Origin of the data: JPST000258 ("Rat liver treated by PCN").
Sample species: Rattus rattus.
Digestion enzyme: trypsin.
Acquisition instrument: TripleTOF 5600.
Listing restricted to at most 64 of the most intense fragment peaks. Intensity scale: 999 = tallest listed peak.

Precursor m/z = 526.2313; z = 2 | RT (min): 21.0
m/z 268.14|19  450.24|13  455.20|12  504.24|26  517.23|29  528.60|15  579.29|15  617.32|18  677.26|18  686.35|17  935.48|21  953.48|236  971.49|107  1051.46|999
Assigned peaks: 504.24 is y4; 617.32 is y5; 268.14 is b2; 677.26 is b5; 686.35 is y6-98; 450.24 is b4-98; 579.29 is b5-98; 517.23 is precursor-18^2; 1051.46 is precursor
Sequence: [Gln->pyro-Glu]-QRS[Phospho]IEAER, fairly high, 90%
Modified residues: cyclisation to pyroglutamate on the N-terminus and phosphorylation on S3; Theoretical neutral mass: 1050.4495 Da; Share of listed intensity explained: 75%; Bond coverage: 4 of 7; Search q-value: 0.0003; Protein match: Intersectin-1 (Itsn1, Q9WVE9); Order not shown by the fragments: Q1-R2, A6-R8